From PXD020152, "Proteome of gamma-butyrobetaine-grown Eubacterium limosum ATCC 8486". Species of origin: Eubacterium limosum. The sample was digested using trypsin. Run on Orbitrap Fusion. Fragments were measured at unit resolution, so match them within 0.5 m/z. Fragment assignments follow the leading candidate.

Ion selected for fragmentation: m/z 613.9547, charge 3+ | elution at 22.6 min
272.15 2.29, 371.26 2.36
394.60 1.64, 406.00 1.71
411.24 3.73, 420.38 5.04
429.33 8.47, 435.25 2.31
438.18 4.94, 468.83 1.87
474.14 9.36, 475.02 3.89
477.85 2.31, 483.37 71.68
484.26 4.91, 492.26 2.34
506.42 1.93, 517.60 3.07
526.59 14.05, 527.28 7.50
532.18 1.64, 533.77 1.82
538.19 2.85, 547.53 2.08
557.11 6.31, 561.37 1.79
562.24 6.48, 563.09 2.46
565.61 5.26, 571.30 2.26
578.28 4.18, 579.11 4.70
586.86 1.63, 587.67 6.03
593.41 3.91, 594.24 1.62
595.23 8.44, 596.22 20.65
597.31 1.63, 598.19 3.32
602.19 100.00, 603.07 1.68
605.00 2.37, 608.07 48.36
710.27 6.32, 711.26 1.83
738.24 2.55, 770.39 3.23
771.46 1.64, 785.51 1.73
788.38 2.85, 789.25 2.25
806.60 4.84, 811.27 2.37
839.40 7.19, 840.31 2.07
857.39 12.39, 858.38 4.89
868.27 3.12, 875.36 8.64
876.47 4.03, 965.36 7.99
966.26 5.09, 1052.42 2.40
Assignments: {"y2+ +PR": 272.15, "y3+ +Y": 435.25, "y4+ +C[Carbamidomethyl]": 595.23, "y5+ +D": 710.27, "y6+ +T": 811.27, "y7+ +G": 868.27, "y8+ +P": 965.36, "y8++": 483.37, "y9+ +S": 1052.42, "y9++": 526.59, "b7+": 788.38, "b8+ +S": 875.36, "b8++": 438.18, "y8-H2O++": 474.14, "b7-H2O+": 770.39, "b8-H2O+": 857.39, "b8-H2O++": 429.33, "prec-H2O+++": 608.07, "y5+ isotope": 711.26, "b7-H2O+ isotope": 771.46, "b8-H2O+ isotope": 858.38, "b8+ isotope": 876.47, "y8+ isotope": 966.26}
Candidate sequences:
  EVHLHATSPGTDC[Carbamidomethyl]YPR | very strong
Elemental formula: C78H118N24O26S; Cleavages seen: 8 of 15; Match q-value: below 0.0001; Observed mass: 1838.842 Da; Residues the ladder does not order: E1-T7, P15-R16